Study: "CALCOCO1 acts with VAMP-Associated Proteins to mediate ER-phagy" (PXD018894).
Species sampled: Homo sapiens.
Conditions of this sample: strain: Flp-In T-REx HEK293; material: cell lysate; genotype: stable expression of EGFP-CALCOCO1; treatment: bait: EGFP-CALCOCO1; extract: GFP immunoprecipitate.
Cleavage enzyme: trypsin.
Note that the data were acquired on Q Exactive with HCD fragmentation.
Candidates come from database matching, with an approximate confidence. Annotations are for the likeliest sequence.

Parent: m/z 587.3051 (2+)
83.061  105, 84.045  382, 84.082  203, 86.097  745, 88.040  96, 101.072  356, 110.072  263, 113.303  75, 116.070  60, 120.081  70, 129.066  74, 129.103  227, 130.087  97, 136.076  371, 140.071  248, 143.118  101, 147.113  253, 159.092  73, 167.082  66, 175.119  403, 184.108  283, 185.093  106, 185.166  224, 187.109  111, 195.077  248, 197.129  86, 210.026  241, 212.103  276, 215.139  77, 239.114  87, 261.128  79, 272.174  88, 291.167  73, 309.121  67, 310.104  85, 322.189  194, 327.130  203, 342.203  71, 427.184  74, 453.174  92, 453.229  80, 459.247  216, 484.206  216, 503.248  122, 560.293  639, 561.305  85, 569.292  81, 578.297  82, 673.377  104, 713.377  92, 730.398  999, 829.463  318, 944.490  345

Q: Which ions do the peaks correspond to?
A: Imm-Q-NH3 (84.045), Imm-L/I (86.097), Imm-D (88.040), a1 (101.072), Imm-H (110.072), Imm-F (120.081), y1 (175.119), int IT-H2O (197.129), b2-H2O (212.103), int IT (215.139), int TH (239.114), y2 (322.189), b3-H2O (327.130), b4-NH3 (427.184), y3 (459.247), b5-NH3 (484.206), y4 (560.293), parent-H2O++ (578.297), y5 (673.377), y6-NH3 (713.377), y6 (730.398), y7 (829.463), y8 (944.490)

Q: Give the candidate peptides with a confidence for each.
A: QTDVGITHFR
Match confidence: very high

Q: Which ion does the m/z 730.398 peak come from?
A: The ion y6 gives the peak at m/z 730.398; it corresponds to the last 6 residues (GITHFR), charge 1+.

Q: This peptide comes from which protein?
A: Pre-mRNA-processing-splicing factor 8 (PRPF8, Q6P2Q9), residues 1345 to 1354.

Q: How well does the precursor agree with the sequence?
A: theoretical_mz=587.3042; error=+1.6 ppm.

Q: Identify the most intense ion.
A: Assignment for m/z 730.398: y6, i.e. the last 6 residues (GITHFR), charge 1+.